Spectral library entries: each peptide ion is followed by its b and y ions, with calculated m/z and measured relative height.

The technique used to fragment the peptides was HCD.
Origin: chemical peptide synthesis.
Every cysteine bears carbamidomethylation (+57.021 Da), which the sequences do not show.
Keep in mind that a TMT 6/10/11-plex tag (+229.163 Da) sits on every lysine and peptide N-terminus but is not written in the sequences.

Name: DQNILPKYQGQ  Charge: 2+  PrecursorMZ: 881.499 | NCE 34
Ion at 147.08, int. 3 y1; Ion at 204.10, int. 2 y2; Ion at 332.16, int. 1 y3; Ion at 345.20, int. 56 b1; Ion at 473.26, int. 23 b2; Ion at 495.22, int. 2 y4; Ion at 587.30, int. 67 b3; Ion at 634.39, int. 38 b7^2+
Ion at 700.38, int. 77 b4; Ion at 715.92, int. 25 b8^2+; Ion at 779.95, int. 35 b9^2+; Ion at 808.46, int. 19 b10^2+; Ion at 813.47, int. 82 b5; Ion at 852.48, int. 6 y5; Ion at 910.52, int. 2 b6; Ion at 949.53, int. 100 y6
Ion at 1062.61, int. 23 y7; Ion at 1175.70, int. 5 y8; Ion at 1267.78, int. 2 b7; Ion at 1289.74, int. 5 y9; Ion at 1417.80, int. 5 y10

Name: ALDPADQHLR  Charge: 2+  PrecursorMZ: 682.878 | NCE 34
Ion at 175.12, int. 17 y1; Ion at 288.20, int. 3 y2; Ion at 301.21, int. 13 b1; Ion at 414.29, int. 10 b2; Ion at 425.26, int. 2 y3; Ion at 529.32, int. 94 b3; Ion at 539.28, int. 7 b8^2+; Ion at 553.32, int. 46 y4
Ion at 595.82, int. 2 b9^2+; Ion at 668.35, int. 1 y5; Ion at 697.41, int. 2 b5; Ion at 812.44, int. 28 b6; Ion at 836.44, int. 100 y7; Ion at 940.49, int. 12 b7; Ion at 951.46, int. 4 y8; Ion at 1064.55, int. 7 y9
Ion at 1077.55, int. 6 b8; Ion at 1190.64, int. 5 b9

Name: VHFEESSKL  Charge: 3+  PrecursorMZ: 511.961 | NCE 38
Ion at 132.10, int. 2 y1; Ion at 233.65, int. 23 b2^2+; Ion at 307.19, int. 14 b3^2+; Ion at 329.24, int. 30 b1; Ion at 371.71, int. 31 b4^2+; Ion at 436.23, int. 14 b5^2+; Ion at 466.30, int. 100 b2; Ion at 479.75, int. 4 b6^2+
Ion at 489.36, int. 16 y2; Ion at 576.39, int. 21 y3; Ion at 613.37, int. 8 b3; Ion at 663.42, int. 30 y4; Ion at 742.41, int. 5 b4; Ion at 792.47, int. 19 y5; Ion at 871.45, int. 2 b5; Ion at 921.51, int. 7 y6

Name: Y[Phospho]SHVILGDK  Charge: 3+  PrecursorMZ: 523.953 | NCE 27
Ion at 331.21, int. 4 y4^2+; Ion at 349.15, int. 42 b3^2+; Ion at 376.28, int. 15 y1; Ion at 387.75, int. 2 y5^2+; Ion at 398.68, int. 78 b4^2+; Ion at 437.28, int. 1 y6^2+; Ion at 455.23, int. 100 b5^2+; Ion at 491.30, int. 12 y2
Ion at 511.77, int. 51 b6^2+; Ion at 540.28, int. 10 b7^2+; Ion at 548.32, int. 71 y3; Ion at 549.33, int. 16 y8^2+; Ion at 597.79, int. 6 b8^2+; Ion at 661.41, int. 65 y4; Ion at 697.29, int. 14 b3; Ion at 774.49, int. 27 y5
Ion at 796.36, int. 7 b4; Ion at 873.56, int. 2 y6; Ion at 909.44, int. 1 b5